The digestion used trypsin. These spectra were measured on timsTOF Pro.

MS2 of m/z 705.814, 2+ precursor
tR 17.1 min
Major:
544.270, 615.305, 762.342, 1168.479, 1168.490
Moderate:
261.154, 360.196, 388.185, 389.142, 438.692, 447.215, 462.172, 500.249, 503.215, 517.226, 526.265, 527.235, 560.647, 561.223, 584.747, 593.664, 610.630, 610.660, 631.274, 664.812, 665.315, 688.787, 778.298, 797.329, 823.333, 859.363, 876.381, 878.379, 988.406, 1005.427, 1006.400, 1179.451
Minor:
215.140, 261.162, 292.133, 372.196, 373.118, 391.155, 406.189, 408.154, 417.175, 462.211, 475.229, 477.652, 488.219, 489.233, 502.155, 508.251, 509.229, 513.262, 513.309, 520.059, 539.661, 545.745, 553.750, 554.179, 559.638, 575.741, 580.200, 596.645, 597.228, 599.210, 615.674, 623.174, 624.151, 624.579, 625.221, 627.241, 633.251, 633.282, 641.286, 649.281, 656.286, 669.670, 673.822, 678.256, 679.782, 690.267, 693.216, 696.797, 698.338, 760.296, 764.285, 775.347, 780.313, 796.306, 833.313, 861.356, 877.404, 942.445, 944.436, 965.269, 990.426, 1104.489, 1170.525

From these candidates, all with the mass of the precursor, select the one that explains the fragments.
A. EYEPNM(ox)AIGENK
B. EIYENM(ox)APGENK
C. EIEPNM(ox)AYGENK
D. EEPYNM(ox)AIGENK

Chosen: B (EIYENM(ox)APGENK). Matched b and y ions by option: 4 for A, 14 for B, 5 for C and 4 for D.

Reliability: 0.99
Peak annotations: 215.140 -> a_2; 261.154 -> y_2; 388.185 -> b_3-H2O; 406.189 -> b_3; 438.692 -> y_8²⁺; 447.215 -> y_4; 503.215 -> y_9²⁺; 517.226 -> b_4-H2O; 526.265 -> y_5-H2O; 527.235 -> y_5-NH3; 544.270 -> y_5; 575.741 -> y_10-H2O²⁺; 584.747 -> y_10²⁺; 615.305 -> y_6; 631.274 -> b_5-H2O; 641.286 -> y_11²⁺; 649.281 -> b_5; 696.797 -> precursor-H2O²⁺; 698.338 -> y_7-CH4SO; 762.342 -> y_7; 778.298 -> b_6-H2O; 796.306 -> b_6; 859.363 -> y_8-NH3; 876.381 -> y_8; 988.406 -> y_9-NH3; 1005.427 -> y_9; 1104.489 -> y_10-CH4SO; 1168.490 -> y_10